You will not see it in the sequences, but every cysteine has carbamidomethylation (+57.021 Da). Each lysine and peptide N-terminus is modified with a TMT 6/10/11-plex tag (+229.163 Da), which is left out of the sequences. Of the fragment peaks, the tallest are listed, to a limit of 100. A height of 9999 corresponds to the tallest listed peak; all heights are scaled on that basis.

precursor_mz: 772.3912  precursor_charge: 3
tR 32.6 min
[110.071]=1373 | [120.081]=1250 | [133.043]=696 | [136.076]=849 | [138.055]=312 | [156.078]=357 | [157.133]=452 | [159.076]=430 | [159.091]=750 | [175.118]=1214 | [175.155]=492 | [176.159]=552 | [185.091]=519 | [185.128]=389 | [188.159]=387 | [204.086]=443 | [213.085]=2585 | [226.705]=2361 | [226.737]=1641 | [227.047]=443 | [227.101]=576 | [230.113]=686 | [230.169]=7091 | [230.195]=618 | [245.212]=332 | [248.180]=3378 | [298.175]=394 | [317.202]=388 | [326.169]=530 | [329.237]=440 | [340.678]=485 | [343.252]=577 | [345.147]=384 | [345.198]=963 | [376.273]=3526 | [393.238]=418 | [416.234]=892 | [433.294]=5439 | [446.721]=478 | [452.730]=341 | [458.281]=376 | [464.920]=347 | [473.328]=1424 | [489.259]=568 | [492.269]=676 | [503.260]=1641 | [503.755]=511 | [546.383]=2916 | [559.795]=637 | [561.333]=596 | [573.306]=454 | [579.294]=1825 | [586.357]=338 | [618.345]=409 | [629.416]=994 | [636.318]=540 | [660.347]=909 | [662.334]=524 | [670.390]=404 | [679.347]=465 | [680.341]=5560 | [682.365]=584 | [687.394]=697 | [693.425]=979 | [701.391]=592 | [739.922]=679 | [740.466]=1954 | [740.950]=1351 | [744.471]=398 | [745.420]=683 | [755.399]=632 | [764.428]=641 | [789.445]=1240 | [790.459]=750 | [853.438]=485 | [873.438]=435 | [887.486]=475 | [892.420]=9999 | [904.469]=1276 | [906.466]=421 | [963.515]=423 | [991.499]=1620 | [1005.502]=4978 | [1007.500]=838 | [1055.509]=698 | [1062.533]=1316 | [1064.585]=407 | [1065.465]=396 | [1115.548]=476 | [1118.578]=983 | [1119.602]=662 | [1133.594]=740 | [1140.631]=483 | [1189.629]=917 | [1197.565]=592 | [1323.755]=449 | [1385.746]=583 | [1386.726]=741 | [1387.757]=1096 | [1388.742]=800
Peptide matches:
  DAYTPDIIAASDCM[+15.9949]LGK [99%]
Formula: C94[13C]8H165N21[15N]2O33S2
Matched intensity: 53%
Precursor neutral mass: 2314.152 Da
Order not shown by the fragments: P5-D6, S11-D12
What each peak is:
y1: 376.273
y2: 433.294
y3: 546.383
y4: 693.425
y5: 853.438
y7: 1055.509
y9: 1197.565
b1: 345.198
b2: 416.234
b3: 579.294
b4: 680.341
b6: 892.420
b7: 1005.502
b8: 1118.578
b9: 1189.629
y4-64: 629.416
y5-64: 789.445
y6-64: 904.469
y7-64: 991.499
y8-64: 1062.533
b4-18: 662.334
a1: 317.202
internal AAS: 230.113
internal PDI: 326.169
imm(C(cam)): 133.043
imm(Y): 136.076
cleaved tag: 230.169
y5-64 isotope: 790.459

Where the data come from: Material from Arabidopsis thaliana was analysed. Conditions of this sample: material: whole seedlings. The proteins underwent trypsin digestion. Spectra were acquired by HCD fragmentation; the instrument was Q Exactive.